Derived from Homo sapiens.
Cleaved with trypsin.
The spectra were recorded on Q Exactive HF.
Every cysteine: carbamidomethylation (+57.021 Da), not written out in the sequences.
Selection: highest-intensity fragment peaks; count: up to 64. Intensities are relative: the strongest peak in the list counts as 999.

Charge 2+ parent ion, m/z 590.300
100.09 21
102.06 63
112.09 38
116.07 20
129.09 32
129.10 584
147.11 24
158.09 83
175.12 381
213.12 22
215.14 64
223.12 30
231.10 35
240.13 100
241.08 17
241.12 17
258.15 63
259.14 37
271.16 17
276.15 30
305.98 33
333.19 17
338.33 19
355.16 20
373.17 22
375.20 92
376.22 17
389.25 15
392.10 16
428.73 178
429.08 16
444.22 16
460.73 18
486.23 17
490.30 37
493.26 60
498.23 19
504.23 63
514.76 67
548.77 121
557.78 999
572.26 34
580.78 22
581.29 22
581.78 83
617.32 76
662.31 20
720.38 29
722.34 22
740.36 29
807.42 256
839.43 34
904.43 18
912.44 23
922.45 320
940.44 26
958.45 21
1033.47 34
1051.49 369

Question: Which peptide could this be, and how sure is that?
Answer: {"KEN[+0.9840]SETTLTR": "confident"}

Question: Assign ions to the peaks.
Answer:
immonium E 102.06
immonium R-17 112.09
y1-17 158.09
y1 175.12
b2-18 240.13
b2-17 241.12
b2 258.15
y2-17 259.14
b3-18 355.16
b3 373.17
y3 389.25
y4 490.30
precursor-18(2+) 581.29
precursor-17(2+) 581.78
y6 720.38
y7 807.42
b8 904.43
y8 922.45
y9-18 1033.47
y9 1051.49

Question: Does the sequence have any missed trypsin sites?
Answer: The count is 1, after K1.